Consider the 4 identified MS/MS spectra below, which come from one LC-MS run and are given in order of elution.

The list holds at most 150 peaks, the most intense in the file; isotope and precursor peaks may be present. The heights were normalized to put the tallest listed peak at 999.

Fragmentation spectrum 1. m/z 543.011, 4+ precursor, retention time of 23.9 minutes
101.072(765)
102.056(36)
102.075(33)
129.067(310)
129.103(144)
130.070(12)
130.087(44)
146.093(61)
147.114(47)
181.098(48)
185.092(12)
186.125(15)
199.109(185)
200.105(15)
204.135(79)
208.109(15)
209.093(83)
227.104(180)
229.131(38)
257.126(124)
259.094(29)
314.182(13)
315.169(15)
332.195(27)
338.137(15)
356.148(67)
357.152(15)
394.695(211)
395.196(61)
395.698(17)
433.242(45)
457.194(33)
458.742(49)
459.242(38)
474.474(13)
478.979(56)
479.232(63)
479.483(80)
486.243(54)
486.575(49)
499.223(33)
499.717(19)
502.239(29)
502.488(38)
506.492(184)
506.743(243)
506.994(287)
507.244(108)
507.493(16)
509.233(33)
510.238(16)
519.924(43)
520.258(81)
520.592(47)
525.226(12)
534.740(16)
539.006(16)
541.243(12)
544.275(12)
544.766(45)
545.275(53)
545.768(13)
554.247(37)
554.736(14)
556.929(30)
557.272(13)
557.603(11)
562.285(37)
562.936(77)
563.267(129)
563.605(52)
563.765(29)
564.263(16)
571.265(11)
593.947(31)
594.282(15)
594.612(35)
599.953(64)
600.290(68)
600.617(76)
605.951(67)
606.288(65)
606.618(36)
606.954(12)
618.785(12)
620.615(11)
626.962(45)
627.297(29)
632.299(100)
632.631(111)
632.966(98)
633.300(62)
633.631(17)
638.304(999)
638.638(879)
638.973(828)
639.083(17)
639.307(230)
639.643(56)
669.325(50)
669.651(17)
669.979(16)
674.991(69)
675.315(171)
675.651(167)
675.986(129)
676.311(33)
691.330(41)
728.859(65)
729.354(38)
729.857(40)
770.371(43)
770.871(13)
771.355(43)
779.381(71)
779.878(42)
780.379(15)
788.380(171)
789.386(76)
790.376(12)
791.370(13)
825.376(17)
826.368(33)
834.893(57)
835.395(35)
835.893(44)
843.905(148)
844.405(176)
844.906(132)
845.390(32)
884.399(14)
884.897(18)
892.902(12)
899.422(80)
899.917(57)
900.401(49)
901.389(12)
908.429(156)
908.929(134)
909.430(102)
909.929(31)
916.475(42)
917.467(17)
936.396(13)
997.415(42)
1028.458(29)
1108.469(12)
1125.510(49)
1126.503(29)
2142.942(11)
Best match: GAQPEETPRDGDKPEETQGK
Estimated confidence: high, 99%
Other possibilities: none in contention
Modifications: none; Calculated monoisotopic mass: 2167.9982 Da; Matched intensity: 71%; Protein match: Neutral alpha-glucosidase AB (GANAB, Q14697); Residues: 198-217; Observed mass: 2168.015 Da; Order not shown by the fragments: G1-A2, P8-D10, G11-D12
Peak labels: 101.072: a2, 102.056: immonium E, 102.075: a2 isotope, 129.067: b2, 129.103: y1-H2O, 130.070: b2 isotope, 130.087: y1-NH3, 147.114: y1, 181.098: internal TP-H2O, 186.125: y2-H2O, 199.109: internal TP, 200.105: internal AQ, 204.135: y2, 209.093: internal PE-H2O, 227.104: internal PE, 229.131: a3, 257.126: b3, 259.094: internal EE, 314.182: y3-H2O, 315.169: y3-NH3, 332.195: y3, 338.137: internal PEE-H2O, 356.148: internal PEE, 357.152: internal PEE isotope, 394.695: y7^2, 395.196: y7^2 isotope, 395.698: y7^2 2nd isotope, 433.242: y4, 457.194: internal PEET, 458.742: y8^2, 459.242: y8^2 isotope, 478.979: y17^4, 479.232: y17^4 isotope, 479.483: y17^4 2nd isotope, 486.243: y13^3, 486.575: y13^3 isotope, 519.924: y14^3, 541.243: internal PRDGD, 544.766: y10^2, 554.247: internal PEETP, 562.285: y5, 562.936: y15^3, 563.267: y15^3 isotope, 563.605: y15^3 2nd isotope, 605.951: y16^3, 606.288: y16^3 isotope, 606.618: y16^3 2nd isotope, 606.954: y16^3 3rd isotope, 638.304: y17^3, 638.638: y17^3 isotope, 638.973: y17^3 2nd isotope, 639.307: y17^3 3rd isotope, 691.330: y6, 728.859: y13^2, 729.354: y13^2 isotope, 729.857: y13^2 2nd isotope, 770.371: y7-H2O, 771.355: y7-NH3, 779.381: y14^2, 779.878: y14^2 isotope, 780.379: y14^2 2nd isotope, 788.380: y7, 789.386: y7 isotope, 834.893: y15-H2O^2, 835.395: y15-H2O^2 isotope, 835.893: y15-H2O^2 2nd isotope, 843.905: y15^2, 844.405: y15^2 isotope, 844.906: y15^2 2nd isotope, 899.422: y16-H2O^2, 899.917: y16-H2O^2 isotope, 908.429: y16^2, 908.929: y16^2 isotope, 909.430: y16^2 2nd isotope, 909.929: y16^2 3rd isotope, 916.475: y8

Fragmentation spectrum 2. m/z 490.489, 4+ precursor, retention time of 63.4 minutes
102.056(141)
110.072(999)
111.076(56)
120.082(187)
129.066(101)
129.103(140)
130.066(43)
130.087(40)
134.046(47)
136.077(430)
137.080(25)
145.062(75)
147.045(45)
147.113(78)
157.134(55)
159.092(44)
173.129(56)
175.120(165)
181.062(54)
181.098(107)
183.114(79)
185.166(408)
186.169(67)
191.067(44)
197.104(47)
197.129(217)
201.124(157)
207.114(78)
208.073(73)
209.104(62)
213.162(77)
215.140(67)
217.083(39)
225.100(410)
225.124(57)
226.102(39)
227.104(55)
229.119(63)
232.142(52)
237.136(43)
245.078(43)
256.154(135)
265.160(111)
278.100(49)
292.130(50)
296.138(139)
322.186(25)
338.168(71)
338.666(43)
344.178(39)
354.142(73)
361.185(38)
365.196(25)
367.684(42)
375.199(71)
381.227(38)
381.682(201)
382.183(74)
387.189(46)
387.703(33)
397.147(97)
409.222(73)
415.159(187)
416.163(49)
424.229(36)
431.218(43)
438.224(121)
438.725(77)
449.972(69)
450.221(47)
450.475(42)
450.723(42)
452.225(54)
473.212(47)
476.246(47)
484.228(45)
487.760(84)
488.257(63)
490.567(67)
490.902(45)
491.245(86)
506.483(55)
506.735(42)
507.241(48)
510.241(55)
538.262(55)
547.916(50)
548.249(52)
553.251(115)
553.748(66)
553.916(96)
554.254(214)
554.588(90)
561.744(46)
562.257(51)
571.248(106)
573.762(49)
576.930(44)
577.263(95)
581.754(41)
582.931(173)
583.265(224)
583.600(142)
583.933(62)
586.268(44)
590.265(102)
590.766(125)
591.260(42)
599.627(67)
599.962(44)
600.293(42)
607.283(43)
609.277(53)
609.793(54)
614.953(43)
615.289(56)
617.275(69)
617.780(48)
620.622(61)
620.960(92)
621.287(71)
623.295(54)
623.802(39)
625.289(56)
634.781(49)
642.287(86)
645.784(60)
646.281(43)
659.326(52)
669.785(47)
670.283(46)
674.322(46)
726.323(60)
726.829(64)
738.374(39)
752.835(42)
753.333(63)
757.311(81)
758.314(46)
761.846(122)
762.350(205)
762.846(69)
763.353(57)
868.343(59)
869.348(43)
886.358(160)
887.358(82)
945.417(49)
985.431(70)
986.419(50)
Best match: VISHAISEHVEDAGVHSGD
Estimated confidence: high, 99%
Other possibilities: none in contention
Modifications: none; Calculated monoisotopic mass: 1957.9130 Da; Matched intensity: 40%; Protein match: Carbamoyl-phosphate synthase [ammonia], mitochondrial (CPS1, P31327); Residues: 1187-1205; Observed mass: 1957.927 Da; Order not shown by the fragments: S7-E8, G14-V15
Peak labels: 102.056: immonium E, 110.072: immonium H, 111.076: immonium H isotope, 134.046: y1, 185.166: a2, 186.169: a2 isotope, 191.067: y2, 213.162: b2, 278.100: y3, 296.138: internal SHA, 354.142: internal SEH, 365.196: internal AGVH, 397.147: y4-H2O, 409.222: internal ISHA, 415.159: y4, 416.163: y4 isotope, 487.760: b9^2, 553.916: y16^3, 561.744: y11^2, 571.248: y6, 582.931: y17^3, 583.265: y17^3 isotope, 583.600: y17^3 2nd isotope, 583.933: y17^3 3rd isotope, 620.622: y18^3, 620.960: y18^3 isotope, 642.287: y7, 659.326: b12^2, 669.785: y13^2, 670.283: y13^2 isotope, 726.323: y14^2, 726.829: y14^2 isotope, 752.835: y15-H2O^2, 753.333: y15-H2O^2 isotope, 757.311: y8, 758.314: y8 isotope, 761.846: y15^2, 762.350: y15^2 isotope, 762.846: y15^2 2nd isotope, 763.353: y15^2 3rd isotope, 868.343: y9-H2O, 869.348: y9-H2O isotope, 886.358: y9, 887.358: y9 isotope, 985.431: y10

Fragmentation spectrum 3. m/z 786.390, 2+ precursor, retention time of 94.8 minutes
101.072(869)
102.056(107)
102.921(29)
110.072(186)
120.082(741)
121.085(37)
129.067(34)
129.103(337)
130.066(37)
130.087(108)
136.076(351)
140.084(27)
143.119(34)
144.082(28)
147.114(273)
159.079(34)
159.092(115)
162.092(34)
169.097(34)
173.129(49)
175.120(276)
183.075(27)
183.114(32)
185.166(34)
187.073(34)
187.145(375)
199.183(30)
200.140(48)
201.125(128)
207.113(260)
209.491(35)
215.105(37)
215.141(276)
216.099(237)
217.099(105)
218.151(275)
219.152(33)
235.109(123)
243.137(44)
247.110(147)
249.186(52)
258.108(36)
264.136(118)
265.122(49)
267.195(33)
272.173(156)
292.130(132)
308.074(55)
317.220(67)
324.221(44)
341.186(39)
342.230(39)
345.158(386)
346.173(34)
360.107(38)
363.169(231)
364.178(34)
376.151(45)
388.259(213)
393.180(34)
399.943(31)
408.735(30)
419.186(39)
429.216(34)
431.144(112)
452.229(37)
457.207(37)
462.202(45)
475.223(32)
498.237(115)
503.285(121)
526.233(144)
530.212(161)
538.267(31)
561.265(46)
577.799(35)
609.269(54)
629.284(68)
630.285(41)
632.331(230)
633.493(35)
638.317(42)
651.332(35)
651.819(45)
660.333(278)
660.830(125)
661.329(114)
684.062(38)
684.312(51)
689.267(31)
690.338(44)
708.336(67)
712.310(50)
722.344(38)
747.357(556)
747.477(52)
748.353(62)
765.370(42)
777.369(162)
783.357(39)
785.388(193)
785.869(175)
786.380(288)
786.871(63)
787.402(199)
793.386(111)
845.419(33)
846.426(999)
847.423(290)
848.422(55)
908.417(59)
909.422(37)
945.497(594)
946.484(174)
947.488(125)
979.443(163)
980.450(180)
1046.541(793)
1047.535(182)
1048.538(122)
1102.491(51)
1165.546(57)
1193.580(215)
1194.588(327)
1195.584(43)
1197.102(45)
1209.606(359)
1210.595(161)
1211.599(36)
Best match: FSQYTVVDEN[Deamidated]AVAK
Estimated confidence: high, 99%
Other possibilities: none in contention
Modifications: deamidation on N10; Calculated monoisotopic mass: 1570.7515 Da; Matched intensity: 61%; Observed mass: 1570.765 Da; Order not shown by the fragments: F1-S2
Peak labels: 101.072: immonium Q, 102.056: immonium E, 120.082: immonium F, 121.085: immonium F isotope, 129.103: y1-H2O, 130.087: y1-NH3, 136.076: immonium Y, 147.114: y1, 159.079: internal N[Deamidated]A-CO, 187.073: internal N[Deamidated]A, 200.140: y2-H2O, 201.125: y2-NH3, 207.113: a2, 215.105: internal VD, 216.099: internal SQ, 217.099: b2-H2O, 218.151: y2, 219.152: y2 isotope, 235.109: b2, 247.110: internal YT-H2O, 264.136: internal QY-CO, 265.122: internal YT, 292.130: internal QY, 317.220: y3, 345.158: b3-H2O, 360.107: internal DEN[Deamidated], 363.169: b3, 388.259: y4, 393.180: internal QYT, 431.144: internal DEN[Deamidated]A, 498.237: a4, 503.285: y5, 526.233: b4, 609.269: b5-H2O, 632.331: y6, 660.333: y12-H2O^2, 660.830: y12-H2O^2 isotope, 661.329: y12-H2O^2 2nd isotope, 708.336: b6-H2O, 747.357: y7, 846.426: y8, 847.423: y8 isotope, 848.422: y8 2nd isotope, 945.497: y9, 1046.541: y10, 1209.606: y11

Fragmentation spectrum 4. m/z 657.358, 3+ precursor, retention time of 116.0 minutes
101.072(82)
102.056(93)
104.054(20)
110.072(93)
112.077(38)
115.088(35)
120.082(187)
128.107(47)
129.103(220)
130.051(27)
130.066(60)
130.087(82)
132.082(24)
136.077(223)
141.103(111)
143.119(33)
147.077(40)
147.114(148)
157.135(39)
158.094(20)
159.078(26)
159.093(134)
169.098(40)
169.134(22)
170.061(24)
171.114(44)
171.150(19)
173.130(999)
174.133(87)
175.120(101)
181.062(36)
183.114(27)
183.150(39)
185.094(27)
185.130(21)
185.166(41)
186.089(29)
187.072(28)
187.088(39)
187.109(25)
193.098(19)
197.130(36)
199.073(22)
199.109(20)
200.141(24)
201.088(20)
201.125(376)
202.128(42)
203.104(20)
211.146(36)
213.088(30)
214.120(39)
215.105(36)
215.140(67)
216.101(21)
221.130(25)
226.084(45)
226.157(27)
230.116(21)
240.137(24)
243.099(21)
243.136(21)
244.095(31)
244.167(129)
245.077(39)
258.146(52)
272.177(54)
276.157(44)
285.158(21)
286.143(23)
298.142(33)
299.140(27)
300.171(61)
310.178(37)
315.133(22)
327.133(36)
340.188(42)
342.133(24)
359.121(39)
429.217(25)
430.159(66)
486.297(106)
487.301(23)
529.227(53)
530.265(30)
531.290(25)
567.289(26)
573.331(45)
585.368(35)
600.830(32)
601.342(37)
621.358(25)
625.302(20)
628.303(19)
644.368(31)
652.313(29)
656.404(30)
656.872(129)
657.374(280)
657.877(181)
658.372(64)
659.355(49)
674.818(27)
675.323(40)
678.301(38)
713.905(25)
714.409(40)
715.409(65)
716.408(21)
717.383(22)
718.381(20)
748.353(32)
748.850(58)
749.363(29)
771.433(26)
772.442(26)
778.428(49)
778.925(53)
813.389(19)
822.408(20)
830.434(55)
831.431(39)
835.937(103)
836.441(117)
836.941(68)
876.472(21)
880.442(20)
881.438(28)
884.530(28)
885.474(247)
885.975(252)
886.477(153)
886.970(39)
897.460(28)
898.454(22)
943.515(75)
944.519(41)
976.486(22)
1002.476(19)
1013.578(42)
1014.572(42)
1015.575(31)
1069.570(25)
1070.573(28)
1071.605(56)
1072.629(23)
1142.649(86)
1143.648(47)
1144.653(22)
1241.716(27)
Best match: TVVDENAVAKIDAASPLEK
Estimated confidence: high, 99%
Other possibilities: none in contention
Modifications: none; Calculated monoisotopic mass: 1969.0368 Da; Matched intensity: 56%; Observed mass: 1969.052 Da; Order not shown by the fragments: T1-V2, N6-A7, P16-L17
Peak labels: 102.056: immonium E, 129.103: y1-H2O, 130.066: y2-NH3^2, 130.087: y1-NH3, 143.119: internal AV-CO, 147.114: y1, 158.094: internal NA-CO, 159.078: internal AS, 171.114: internal AV, 173.130: a2, 174.133: a2 isotope, 183.114: b2-H2O, 183.150: internal PL-CO, 185.094: internal SP, 186.089: internal NA, 187.072: internal DA, 187.109: internal VD-CO, 200.141: internal AK, 201.125: b2, 202.128: b2 isotope, 211.146: internal PL, 215.105: internal VD, 215.140: internal LE-CO, 216.101: internal EN-CO, 226.084: internal EN-H2O, 230.116: internal AAS, 243.136: internal LE, 244.095: internal EN, 245.077: internal DE, 258.146: y2-H2O, 276.157: y2, 285.158: internal NAV, 315.133: internal ENA, 340.188: internal PLE, 359.121: internal DEN, 430.159: internal DENA, 486.297: y4, 487.301: y4 isotope, 573.331: y5, 621.358: y12^2, 644.368: y6, 713.905: y14^2, 714.409: y14^2 isotope, 715.409: y7, 716.408: y7 isotope, 778.428: y15^2, 778.925: y15^2 isotope, 830.434: y8, 831.431: y8 isotope, 835.937: y16^2, 836.441: y16^2 isotope, 836.941: y16^2 2nd isotope, 876.472: y17-H2O^2, 881.438: b9-H2O, 885.474: y17^2, 885.975: y17^2 isotope, 886.477: y17^2 2nd isotope, 943.515: y9, 944.519: y9 isotope, 1071.605: y10, 1142.649: y11, 1143.648: y11 isotope, 1144.653: y11 2nd isotope, 1241.716: y12

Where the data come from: The sample was taken from Homo sapiens. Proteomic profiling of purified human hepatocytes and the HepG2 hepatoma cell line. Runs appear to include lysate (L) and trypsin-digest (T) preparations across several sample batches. Sample details: method: Q Exactive, LC-MS/MS. Note that fragmentation was by HCD.